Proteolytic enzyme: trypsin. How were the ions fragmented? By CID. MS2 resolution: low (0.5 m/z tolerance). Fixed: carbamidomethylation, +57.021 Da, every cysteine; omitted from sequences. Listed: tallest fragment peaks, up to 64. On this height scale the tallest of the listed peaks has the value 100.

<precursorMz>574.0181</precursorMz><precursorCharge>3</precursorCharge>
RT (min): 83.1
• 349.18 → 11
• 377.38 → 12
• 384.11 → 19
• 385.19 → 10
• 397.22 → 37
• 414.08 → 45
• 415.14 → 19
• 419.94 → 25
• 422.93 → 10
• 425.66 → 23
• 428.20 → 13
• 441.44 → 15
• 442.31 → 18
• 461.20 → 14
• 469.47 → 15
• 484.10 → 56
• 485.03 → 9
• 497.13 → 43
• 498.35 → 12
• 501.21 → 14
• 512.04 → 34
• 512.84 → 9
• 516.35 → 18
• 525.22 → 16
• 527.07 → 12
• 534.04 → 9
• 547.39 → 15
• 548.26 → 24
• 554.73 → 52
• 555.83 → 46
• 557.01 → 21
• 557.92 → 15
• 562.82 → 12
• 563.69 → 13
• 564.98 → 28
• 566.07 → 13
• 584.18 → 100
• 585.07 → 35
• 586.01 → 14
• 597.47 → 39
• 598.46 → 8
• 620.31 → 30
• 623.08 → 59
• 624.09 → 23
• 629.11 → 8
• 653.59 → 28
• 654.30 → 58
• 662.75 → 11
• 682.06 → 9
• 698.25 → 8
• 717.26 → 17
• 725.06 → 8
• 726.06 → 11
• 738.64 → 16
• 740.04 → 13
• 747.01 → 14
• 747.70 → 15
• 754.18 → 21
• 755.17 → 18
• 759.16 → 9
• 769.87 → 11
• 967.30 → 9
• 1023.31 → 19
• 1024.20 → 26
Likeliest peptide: ILGLGDLGVQGIGIPIGK 99%
Molecular formula: C79H138N20O22
Monoisotopic mass: 1719.0295 Da
Matched intensity: 30%
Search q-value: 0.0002
Observed mass: 1719.032 Da
Order not fixed by the main ion series: I1-L4, G5-V9, P15-K18
Fragment annotation: 414.08 y4 | 527.07 y5 | 584.18 y6 | 754.18 y8 | 397.22 b4 | 419.94 b9++ | 484.10 b10++ | 1023.31 b11 | 512.04 b11++ | 597.47 b13++ | 585.07 y6 isotope